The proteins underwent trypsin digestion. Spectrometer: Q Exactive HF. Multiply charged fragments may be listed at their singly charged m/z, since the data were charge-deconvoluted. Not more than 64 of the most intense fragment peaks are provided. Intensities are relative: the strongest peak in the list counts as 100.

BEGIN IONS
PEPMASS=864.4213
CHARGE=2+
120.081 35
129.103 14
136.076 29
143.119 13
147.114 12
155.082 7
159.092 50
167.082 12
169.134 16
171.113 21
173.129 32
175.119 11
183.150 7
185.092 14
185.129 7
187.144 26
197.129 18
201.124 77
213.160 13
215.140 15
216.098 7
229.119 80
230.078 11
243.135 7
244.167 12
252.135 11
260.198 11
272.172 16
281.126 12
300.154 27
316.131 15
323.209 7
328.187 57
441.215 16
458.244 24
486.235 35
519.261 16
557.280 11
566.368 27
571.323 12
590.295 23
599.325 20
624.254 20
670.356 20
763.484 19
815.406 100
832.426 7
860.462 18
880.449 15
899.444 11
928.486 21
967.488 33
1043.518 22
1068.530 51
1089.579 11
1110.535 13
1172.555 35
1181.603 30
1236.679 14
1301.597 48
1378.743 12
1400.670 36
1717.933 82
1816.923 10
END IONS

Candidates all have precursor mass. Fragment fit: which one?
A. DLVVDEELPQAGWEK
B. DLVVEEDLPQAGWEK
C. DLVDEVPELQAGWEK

B: DLVVEEDLPQAGWEK. b and y ions matched in the spectrum: 9 for A, 11 for B and 6 for C.

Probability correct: 90%
What each peak is:
815.41 y(7)
229.12 b(2)
201.12 a(2)
328.19 b(3)
159.09 immonium W
1301.60 y(11)
1400.67 y(12)
1172.56 y(10)
590.30 y(5)
1043.52 y(9)
928.49 y(8)
519.26 y(4)
129.10 y(1)-H2O
147.11 y(1)